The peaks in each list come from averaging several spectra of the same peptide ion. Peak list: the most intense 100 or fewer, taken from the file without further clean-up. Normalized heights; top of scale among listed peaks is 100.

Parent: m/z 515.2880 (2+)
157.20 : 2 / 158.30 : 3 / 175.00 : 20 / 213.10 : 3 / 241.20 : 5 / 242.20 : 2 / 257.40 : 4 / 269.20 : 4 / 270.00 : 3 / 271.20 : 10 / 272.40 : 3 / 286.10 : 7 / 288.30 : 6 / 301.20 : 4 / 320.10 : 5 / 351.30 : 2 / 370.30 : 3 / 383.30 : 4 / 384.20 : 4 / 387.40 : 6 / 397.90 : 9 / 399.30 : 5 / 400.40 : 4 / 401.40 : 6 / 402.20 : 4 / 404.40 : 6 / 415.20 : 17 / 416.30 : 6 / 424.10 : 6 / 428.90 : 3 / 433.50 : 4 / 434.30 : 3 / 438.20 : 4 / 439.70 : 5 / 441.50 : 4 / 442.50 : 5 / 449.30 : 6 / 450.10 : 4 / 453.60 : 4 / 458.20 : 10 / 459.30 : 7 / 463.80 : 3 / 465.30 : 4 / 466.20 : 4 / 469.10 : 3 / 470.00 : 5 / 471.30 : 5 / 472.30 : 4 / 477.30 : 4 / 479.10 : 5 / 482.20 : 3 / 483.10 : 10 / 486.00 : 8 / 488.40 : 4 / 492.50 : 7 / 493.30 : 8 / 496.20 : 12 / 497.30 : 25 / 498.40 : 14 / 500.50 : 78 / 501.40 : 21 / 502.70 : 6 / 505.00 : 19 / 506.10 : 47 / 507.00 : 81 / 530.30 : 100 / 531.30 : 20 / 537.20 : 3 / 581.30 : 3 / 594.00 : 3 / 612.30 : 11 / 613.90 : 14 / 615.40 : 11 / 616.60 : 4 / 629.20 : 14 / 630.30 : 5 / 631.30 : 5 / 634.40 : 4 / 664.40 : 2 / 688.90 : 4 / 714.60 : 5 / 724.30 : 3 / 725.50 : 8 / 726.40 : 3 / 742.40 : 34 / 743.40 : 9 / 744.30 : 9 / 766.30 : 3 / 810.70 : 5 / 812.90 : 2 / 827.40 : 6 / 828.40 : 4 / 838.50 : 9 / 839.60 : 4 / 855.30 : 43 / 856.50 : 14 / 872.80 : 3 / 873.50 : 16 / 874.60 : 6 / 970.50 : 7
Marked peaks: 530.30 [b4]; 500.50 [y4]; 506.10 [p-18^2]; 855.30 [b7]; 742.40 [b6]; 501.40 [y4+i]; 175.00 [y1]; 531.30 [b4+i]; 415.20 [b3]; 873.50 [y7]; 629.20 [b5]; 612.30 [b5-17]; 615.40 [y5]; 271.20 [y2-17]; 743.40 [b6+i]; 838.50 [b7-17]; 725.50 [b6-17]; 286.10 [b2]; 288.30 [y2]; 874.60 [y7+i]; 401.40 [y3]; 416.30 [b3+i]; 630.30 [b5+i]; 616.60 [y5+i]; 839.60 [b7-17+i]; 383.30 [y3-18]; 269.20 [b2-17]; 724.30 [b6-18]
Peptide: REEDVILR, 99%
Chemical formula: C43H76N14O15
Calculated monoisotopic mass: 1028.5615 Da
Share of listed intensity explained: 52%
Bonds covered: 7 of 7
Protein: Acetyl-CoA carboxylase (cut6, P78820)
Species: Schizosaccharomyces pombe

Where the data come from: The sample was obtained from Schizosaccharomyces pombe. Ion dissociation was performed by CID. The fragment scans are low resolution (about ±0.5 m/z).